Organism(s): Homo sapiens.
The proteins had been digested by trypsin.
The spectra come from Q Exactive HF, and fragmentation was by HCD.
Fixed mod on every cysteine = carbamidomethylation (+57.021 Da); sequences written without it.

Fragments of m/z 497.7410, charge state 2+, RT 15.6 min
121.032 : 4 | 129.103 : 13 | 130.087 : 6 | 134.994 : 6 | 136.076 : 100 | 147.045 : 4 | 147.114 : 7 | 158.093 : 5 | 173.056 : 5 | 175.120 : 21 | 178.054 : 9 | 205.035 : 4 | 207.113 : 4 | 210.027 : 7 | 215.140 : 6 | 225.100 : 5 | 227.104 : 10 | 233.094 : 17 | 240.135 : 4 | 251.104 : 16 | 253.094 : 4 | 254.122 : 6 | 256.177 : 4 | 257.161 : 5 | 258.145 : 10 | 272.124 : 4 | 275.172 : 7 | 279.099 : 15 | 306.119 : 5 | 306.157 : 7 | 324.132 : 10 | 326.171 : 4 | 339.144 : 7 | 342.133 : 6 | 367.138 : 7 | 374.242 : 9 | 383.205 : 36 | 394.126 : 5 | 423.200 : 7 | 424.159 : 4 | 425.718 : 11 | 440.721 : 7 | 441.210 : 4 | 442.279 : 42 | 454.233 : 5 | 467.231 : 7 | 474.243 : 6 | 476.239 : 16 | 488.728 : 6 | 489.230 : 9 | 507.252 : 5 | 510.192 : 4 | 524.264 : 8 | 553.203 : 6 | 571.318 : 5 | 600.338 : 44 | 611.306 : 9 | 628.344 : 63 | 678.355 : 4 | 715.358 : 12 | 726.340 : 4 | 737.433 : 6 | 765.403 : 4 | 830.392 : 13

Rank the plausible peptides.
(+43.01)-ADHGEPIGR (85%)

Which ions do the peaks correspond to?
158.093 y1-17
175.120 y1
306.119 internal HGE-18
324.132 internal HGE
339.144 a3
367.138 b3
383.205 y7^2
424.159 b4
440.721 y8^2
442.279 y4
489.230 precursor-17^2
553.203 b5
571.318 y5
628.344 y6
765.403 y7

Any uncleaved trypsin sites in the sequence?
None.

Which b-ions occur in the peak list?
b3, b4 and b5.

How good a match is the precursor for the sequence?
We calculate m/z 497.7387, so the error is +4.7 ppm.